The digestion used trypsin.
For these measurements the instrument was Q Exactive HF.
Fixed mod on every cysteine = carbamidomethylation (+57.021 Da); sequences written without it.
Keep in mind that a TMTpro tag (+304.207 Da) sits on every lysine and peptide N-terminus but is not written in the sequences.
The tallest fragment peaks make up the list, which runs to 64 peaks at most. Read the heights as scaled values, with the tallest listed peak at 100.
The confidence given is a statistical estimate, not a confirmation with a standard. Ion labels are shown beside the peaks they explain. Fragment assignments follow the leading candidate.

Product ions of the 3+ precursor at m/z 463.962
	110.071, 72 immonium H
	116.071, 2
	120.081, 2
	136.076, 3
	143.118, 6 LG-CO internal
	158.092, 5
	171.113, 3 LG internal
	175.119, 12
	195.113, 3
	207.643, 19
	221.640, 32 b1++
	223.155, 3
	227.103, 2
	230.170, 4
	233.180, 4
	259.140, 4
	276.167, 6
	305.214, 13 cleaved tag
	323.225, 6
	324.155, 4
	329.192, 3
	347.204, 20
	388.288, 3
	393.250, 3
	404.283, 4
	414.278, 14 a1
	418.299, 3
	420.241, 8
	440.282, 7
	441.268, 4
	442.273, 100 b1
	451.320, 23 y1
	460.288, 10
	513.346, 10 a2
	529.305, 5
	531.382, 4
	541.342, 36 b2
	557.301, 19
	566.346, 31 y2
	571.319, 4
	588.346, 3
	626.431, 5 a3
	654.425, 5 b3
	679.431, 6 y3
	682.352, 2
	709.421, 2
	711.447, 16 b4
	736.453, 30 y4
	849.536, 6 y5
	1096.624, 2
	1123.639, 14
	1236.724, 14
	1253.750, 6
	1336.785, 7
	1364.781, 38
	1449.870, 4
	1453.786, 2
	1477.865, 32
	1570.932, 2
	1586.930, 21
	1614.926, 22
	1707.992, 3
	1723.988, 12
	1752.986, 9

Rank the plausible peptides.
HVLGLDK
Confidence: 99%

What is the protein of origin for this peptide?
DnaJ homolog subfamily C member 5 (Dnajc5, P60905), residues 18 to 24.

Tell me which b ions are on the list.
b1, b2, b3 and b4.